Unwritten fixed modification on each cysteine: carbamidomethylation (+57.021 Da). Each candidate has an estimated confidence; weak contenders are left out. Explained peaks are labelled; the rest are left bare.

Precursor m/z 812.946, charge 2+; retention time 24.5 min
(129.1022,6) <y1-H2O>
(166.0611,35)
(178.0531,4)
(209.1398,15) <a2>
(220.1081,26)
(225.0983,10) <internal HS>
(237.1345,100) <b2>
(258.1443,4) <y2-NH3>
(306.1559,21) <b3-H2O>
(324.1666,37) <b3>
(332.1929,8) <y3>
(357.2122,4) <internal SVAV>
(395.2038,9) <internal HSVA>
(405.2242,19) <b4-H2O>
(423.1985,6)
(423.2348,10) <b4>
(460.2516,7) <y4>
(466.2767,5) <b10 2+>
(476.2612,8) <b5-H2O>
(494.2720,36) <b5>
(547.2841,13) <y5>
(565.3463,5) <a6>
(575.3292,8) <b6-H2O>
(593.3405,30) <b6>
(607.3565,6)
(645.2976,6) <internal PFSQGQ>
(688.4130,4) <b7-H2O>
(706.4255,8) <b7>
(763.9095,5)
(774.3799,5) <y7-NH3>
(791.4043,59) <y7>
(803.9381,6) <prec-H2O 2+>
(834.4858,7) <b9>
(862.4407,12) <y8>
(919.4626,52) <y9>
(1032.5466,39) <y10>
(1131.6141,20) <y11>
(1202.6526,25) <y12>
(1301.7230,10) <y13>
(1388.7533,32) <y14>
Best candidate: VHSVAVIGAPFSQGQK
Confidence in the match: very high, 99%
Formula: C73H117N21O21 | Intensity explained: 89% | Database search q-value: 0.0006 | Protein: Arginase-2, mitochondrial (ARG2, P78540) | Position in protein: 23-38 | Protein's organism: Homo sapiens | Observed mass: 1623.877 Da

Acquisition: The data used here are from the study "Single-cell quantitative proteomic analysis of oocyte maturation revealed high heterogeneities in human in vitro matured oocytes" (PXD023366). Sample: Homo sapiens. Experimental condition: material: oocyte (single cell); time: metaphase II; treatment: in vitro maturation. Proteins were subjected to digestion with trypsin. Spectra were recorded on Q Exactive HF using HCD fragmentation.